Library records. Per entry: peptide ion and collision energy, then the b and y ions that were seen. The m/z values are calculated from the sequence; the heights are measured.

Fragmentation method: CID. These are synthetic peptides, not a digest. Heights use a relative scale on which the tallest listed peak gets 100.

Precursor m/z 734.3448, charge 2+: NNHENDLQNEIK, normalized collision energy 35
229.093|0.5 "b(2)",
260.197|3.4 "y(2)",
362.636|1.1 "b(6)^2",
366.152|3.3 "b(3)",
389.239|2.8 "y(3)",
419.178|10.2 "b(7)^2",
430.230|0.6 "y(7)^2",
483.207|1.3 "b(8)^2",
487.251|1.2 "y(8)^2",
495.195|8.2 "b(4)",
503.282|8.0 "y(4)",
540.229|2.5 "b(9)^2",
551.772|0.8 "y(9)^2",
604.750|6.4 "b(10)^2",
609.238|4.1 "b(5)",
620.302|100.0 "y(10)^2",
631.341|8.6 "y(5)",
661.292|3.4 "b(11)^2",
677.323|5.7 "y(11)^2",
744.425|18.4 "y(6)",
837.349|8.5 "b(7)",
859.452|9.4 "y(7)",
965.407|11.5 "b(8)",
973.495|21.8 "y(8)",
1079.450|3.3 "b(9)",
1102.537|29.3 "y(9)",
1208.493|9.8 "b(10)",
1239.596|8.7 "y(10)",
1321.577|10.2 "b(11)"

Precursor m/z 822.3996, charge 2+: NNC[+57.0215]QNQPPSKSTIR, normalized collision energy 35
288.203|1.7 "y(2)",
389.124|8.7 "b(3)",
389.251|8.7 "y(3)",
394.735|0.4 "y(7)^2",
443.261|0.2 "y(8)^2",
476.283|21.0 "y(4)",
507.291|1.2 "y(9)^2",
517.182|5.5 "b(4)",
564.312|0.9 "y(10)^2",
584.762|0.7 "b(10)^2",
604.378|5.7 "y(5)",
628.278|1.3 "b(11)^2",
628.341|1.3 "y(11)^2",
631.225|8.1 "b(5)",
691.410|8.6 "y(6)",
708.357|6.6 "y(12)^2",
759.284|28.8 "b(6)",
788.462|12.1 "y(7)",
856.337|0.7 "b(7)",
885.515|100.0 "y(8)",
953.389|0.6 "b(8)",
1013.574|4.8 "y(9)",
1040.421|1.4 "b(9)",
1127.617|5.6 "y(10)",
1168.516|1.2 "b(10)",
1255.548|4.2 "b(11)",
1255.675|4.2 "y(11)",
1356.596|0.2 "b(12)",
1469.680|1.3 "b(13)"

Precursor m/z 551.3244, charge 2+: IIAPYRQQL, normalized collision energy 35
227.175|38.5 "b(2)",
260.160|0.8 "y(2)",
298.213|33.0 "b(3)",
354.195|0.4 "y(5)^2",
357.719|0.1 "b(6)^2",
388.219|1.2 "y(3)",
395.265|0.3 "b(4)",
402.722|49.2 "y(6)^2",
421.748|0.1 "b(7)^2",
438.240|100.0 "y(7)^2",
485.777|19.9 "b(8)^2",
494.782|3.5 "y(8)^2",
544.320|1.6 "y(4)",
558.329|0.1 "b(5)",
707.383|2.4 "y(5)",
714.430|2.2 "b(6)",
804.436|93.1 "y(6)",
842.488|2.3 "b(7)",
875.473|76.6 "y(7)",
970.547|0.7 "b(8)",
988.557|0.7 "y(8)"

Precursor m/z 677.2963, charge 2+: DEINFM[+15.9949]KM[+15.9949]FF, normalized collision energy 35
245.077|8.3 "b(2)",
313.155|17.3 "y(2)",
358.161|5.1 "b(3)",
368.164|0.1 "y(5)^2",
447.705|1.7 "b(7)^2",
460.190|5.2 "y(3)",
472.204|5.3 "b(4)",
498.720|1.6 "y(7)^2",
521.223|31.2 "b(8)^2",
555.262|18.0 "y(8)^2",
588.285|16.8 "y(4)",
594.757|100.0 "b(9)^2",
619.272|11.8 "b(5)",
735.320|12.8 "y(5)",
766.308|15.8 "b(6)",
882.389|14.2 "y(6)",
894.403|11.7 "b(7)",
996.432|23.4 "y(7)",
1041.438|43.4 "b(8)",
1109.516|3.5 "y(8)",
1188.506|11.5 "b(9)",
1238.558|0.1 "y(9)"

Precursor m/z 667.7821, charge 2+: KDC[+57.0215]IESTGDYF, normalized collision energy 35
244.129|2.8 "b(2)",
329.150|53.8 "y(2)",
367.163|0.4 "b(6)^2",
404.160|5.1 "b(3)",
444.177|4.0 "y(3)",
446.197|0.6 "b(8)^2",
501.198|13.1 "y(4)",
503.711|5.3 "b(9)^2",
517.244|45.4 "b(4)",
585.243|77.6 "b(10)^2",
602.246|24.5 "y(5)",
646.286|94.6 "b(5)",
689.278|57.7 "y(6)",
733.319|25.1 "b(6)",
818.320|41.1 "y(7)",
834.366|45.4 "b(7)",
891.388|11.2 "b(8)",
931.404|5.9 "y(8)",
1006.415|100.0 "b(9)",
1091.435|1.6 "y(9)",
1169.478|70.6 "b(10)",
1206.462|0.8 "y(10)"

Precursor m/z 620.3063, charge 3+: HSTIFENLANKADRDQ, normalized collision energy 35
220.119|0.1 "b(4)^2",
225.098|11.4 "b(2)",
262.103|1.2 "y(2)",
293.653|0.5 "b(5)^2",
302.638|0.2 "y(5)^2",
326.146|1.2 "b(3)",
358.174|4.9 "b(6)^2",
366.685|2.8 "y(6)^2",
415.196|7.1 "b(7)^2",
418.204|12.5 "y(3)",
423.707|8.1 "y(7)^2",
439.230|4.1 "b(4)",
459.225|8.8 "y(8)^2",
471.738|8.3 "b(8)^2",
507.256|1.3 "b(9)^2",
515.767|4.4 "y(9)^2",
533.231|17.2 "y(4)",
564.278|4.8 "b(10)^2",
572.789|27.8 "y(10)^2",
586.298|3.6 "b(5)",
604.269|47.0 "y(5)",
628.325|1.2 "b(11)^2",
663.844|2.4 "b(12)^2",
710.844|14.6 "y(12)^2",
715.341|10.9 "b(6)",
721.357|7.5 "b(13)^2",
732.363|10.0 "y(6)",
767.386|19.2 "y(13)^2",
799.408|5.4 "b(14)^2",
817.910|55.9 "y(14)^2",
829.384|24.7 "b(7)",
846.406|22.9 "y(7)",
856.921|15.7 "b(15)^2",
861.426|100.0 "y(15)^2",
917.444|11.5 "y(8)",
942.468|6.1 "b(8)",
1013.505|6.3 "b(9)",
1030.528|1.8 "y(9)",
1127.548|3.2 "b(10)",
1144.571|1.4 "y(10)",
1255.643|0.3 "b(11)",
1273.613|0.4 "y(11)",
1420.682|0.2 "y(12)",
1533.766|0.1 "y(13)"

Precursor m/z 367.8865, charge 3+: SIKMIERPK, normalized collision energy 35
122.586|0.1 "y(2)^2",
147.113|2.3 "y(1)",
165.113|0.2 "b(3)^2",
201.123|21.4 "b(2)",
230.633|1.4 "b(4)^2",
244.166|3.6 "y(2)",
265.158|1.8 "y(4)^2",
321.700|3.5 "y(5)^2",
329.218|7.7 "b(3)",
351.696|3.5 "b(6)^2",
387.221|24.7 "y(6)^2",
400.267|6.3 "y(3)",
429.747|6.8 "b(7)^2",
451.268|100.0 "y(7)^2",
460.259|8.5 "b(4)",
478.273|3.8 "b(8)^2",
507.810|5.4 "y(8)^2",
529.309|18.6 "y(4)",
573.343|1.8 "b(5)",
642.393|12.8 "y(5)",
702.385|1.8 "b(6)",
773.434|16.3 "y(6)",
858.487|0.1 "b(7)"

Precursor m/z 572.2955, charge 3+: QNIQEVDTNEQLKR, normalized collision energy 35
175.119|3.5 "y(1)",
243.109|4.0 "b(2)",
272.682|1.3 "y(4)^2",
303.214|3.8 "y(2)",
337.203|2.7 "y(5)^2",
356.193|7.5 "b(3)",
394.225|6.0 "y(6)^2",
416.298|4.9 "y(3)",
444.749|67.9 "y(7)^2",
484.251|1.9 "b(4)",
544.357|14.6 "y(4)",
551.796|61.9 "y(9)^2",
613.294|1.4 "b(5)",
616.318|70.1 "y(10)^2",
673.399|15.4 "y(5)",
680.347|100.0 "y(11)^2",
712.362|1.3 "b(6)",
736.889|57.7 "y(12)^2",
770.884|4.7 "b(13)^2",
787.442|5.6 "y(6)",
793.910|4.2 "y(13)^2",
827.389|2.9 "b(7)",
888.490|3.8 "y(7)",
928.437|0.5 "b(8)",
1003.517|4.7 "y(8)",
1042.480|0.4 "b(9)",
1102.585|0.4 "y(9)",
1171.523|0.1 "b(10)",
1231.628|0.1 "y(10)",
1299.581|0.2 "b(11)"

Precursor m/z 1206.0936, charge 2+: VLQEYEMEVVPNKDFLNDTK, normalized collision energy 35
341.218|0.3 "b(3)",
363.187|0.9 "y(3)",
470.261|1.5 "b(4)",
477.230|4.3 "y(4)",
590.314|3.7 "y(5)",
596.304|0.7 "y(10)^2",
633.324|2.6 "b(5)",
645.838|1.2 "y(11)^2",
695.372|0.2 "y(12)^2",
737.383|14.8 "y(6)",
762.367|4.6 "b(6)",
780.392|1.1 "b(13)^2",
825.414|1.1 "y(14)^2",
837.906|0.5 "b(14)^2",
852.410|8.9 "y(7)",
889.935|1.4 "y(15)^2",
893.407|6.5 "b(7)",
911.440|1.7 "b(15)^2",
967.982|0.8 "b(16)^2",
980.505|5.3 "y(8)",
1022.450|20.6 "b(8)",
1035.988|3.7 "y(17)^2",
1082.517|0.7 "b(18)^2",
1094.548|5.0 "y(9)",
1121.518|29.2 "b(9)",
1156.559|4.4 "y(19)^2",
1191.600|100.0 "y(10)",
1220.587|6.7 "b(10)",
1290.669|38.9 "y(11)",
1317.640|0.1 "b(11)",
1389.737|15.4 "y(12)",
1431.682|0.1 "b(12)",
1518.780|8.6 "y(13)",
1649.820|9.1 "y(14)",
1674.804|10.1 "b(14)",
1778.863|3.5 "y(15)",
1821.873|2.2 "b(15)",
1934.957|2.4 "b(16)",
1941.926|1.4 "y(16)"